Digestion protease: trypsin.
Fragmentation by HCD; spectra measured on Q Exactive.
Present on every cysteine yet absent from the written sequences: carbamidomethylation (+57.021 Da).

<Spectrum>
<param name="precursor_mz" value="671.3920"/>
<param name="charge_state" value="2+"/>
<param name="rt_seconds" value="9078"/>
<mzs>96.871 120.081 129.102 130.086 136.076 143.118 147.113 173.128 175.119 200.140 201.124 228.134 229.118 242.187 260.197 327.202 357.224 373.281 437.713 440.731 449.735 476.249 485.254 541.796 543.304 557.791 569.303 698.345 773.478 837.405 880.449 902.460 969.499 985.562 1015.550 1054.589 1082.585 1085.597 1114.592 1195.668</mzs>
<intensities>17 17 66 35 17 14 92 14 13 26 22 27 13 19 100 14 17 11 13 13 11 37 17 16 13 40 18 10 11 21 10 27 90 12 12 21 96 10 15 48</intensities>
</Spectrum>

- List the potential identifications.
  - SIRPDEISAILK (near certain)

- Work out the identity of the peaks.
  129.102 = y1-H2O+; 130.086 = y1-NH3+; 147.113 = y1+; 173.128 = a2+; 201.124 = b2+; 242.187 = y2-H2O+; 260.197 = y2+; 357.224 = b3+; 373.281 = y3+; 440.731 = b8-H2O++; 449.735 = b8++; 476.249 = b9-H2O++; 485.254 = b9++; 541.796 = b10++; 569.303 = b5+; 698.345 = b6+; 773.478 = y7+; 880.449 = b8-H2O+; 969.499 = b9+; 985.562 = y9+; 1054.589 = a10+; 1082.585 = b10+; 1195.668 = b11+

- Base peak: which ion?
  Peak m/z 260.197 -> y2+: the last 2 residues (LK), charge 1+.

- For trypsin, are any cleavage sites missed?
  No missed sites.

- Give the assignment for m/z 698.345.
  The signal at m/z 698.345 is annotated b6+: the first 6 residues (SIRPDE), charge 1+.

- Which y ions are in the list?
  y1, y2, y3, y7 and y9.